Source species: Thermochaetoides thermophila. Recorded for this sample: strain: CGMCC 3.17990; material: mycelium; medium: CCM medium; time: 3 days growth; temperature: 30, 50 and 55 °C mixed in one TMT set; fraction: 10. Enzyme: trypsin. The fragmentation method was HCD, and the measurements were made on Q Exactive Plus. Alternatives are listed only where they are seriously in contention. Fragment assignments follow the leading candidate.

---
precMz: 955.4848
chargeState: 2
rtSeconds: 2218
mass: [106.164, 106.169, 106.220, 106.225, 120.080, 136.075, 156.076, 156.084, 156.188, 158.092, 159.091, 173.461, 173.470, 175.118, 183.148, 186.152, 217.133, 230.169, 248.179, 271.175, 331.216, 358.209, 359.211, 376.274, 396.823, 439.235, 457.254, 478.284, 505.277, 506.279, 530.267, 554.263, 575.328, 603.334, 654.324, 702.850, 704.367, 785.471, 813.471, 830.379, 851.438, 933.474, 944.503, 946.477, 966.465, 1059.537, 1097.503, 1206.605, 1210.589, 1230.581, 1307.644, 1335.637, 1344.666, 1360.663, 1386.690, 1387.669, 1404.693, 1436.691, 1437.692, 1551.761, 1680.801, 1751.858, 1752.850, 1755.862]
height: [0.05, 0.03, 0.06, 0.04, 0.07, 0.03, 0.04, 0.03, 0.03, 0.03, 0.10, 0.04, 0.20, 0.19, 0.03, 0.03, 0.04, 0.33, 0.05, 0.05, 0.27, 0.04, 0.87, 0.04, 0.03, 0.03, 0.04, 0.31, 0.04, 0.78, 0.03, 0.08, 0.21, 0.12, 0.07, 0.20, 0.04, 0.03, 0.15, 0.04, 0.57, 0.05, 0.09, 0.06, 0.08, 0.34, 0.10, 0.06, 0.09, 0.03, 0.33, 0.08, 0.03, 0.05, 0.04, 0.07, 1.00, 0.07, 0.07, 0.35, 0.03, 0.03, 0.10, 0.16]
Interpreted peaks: 175.118 y1 +R; 575.328 y4 +TWL; 704.367 y5 +E; 851.438 y6 +F; 966.465 y7 +D; 1097.503 y8 +M; 1210.589 y9 +L; 1307.644 y10 +P; 654.324 y10^2+; 1404.693 y11 +P; 702.850 y11^2+; 1551.761 y12 +F; 359.211 b1 +[TMT6plex]-E; 506.279 b2 +F; 603.334 b3 +P; 813.471 b5 +PL; 944.503 b6 +M; 1059.537 b7 +D; 1206.605 b8 +F; 1335.637 b9 +E; 1436.691 b10 +T; 158.092 y1-NH3; 271.175 y2-NH3; 457.254 y3-NH3; 1386.690 y11-H2O; 1387.669 y11-NH3; 331.216 a1; 478.284 a2; 785.471 a5; 946.477 p-H2O^2+; 439.235 internal-PPLM; 554.263 internal-PPLMD; 120.080 Imm-F; 159.091 Imm-W; 230.169 whole tag; 1437.692 b10 isotope
Interpretation: [TMT6plex]-EFPPLMDFETWLR (0.99)
Molecular formula: C88[13C]4H133N18[15N]O23S | Monoisotopic mass: 1908.9647 Da | From protein: NmrA-like domain-containing protein (CTHT_0019810, G0S363) | Position in protein: 285-297 | Taxon: Chaetomium thermophilum | Order not fixed by the main ion series: W11-L12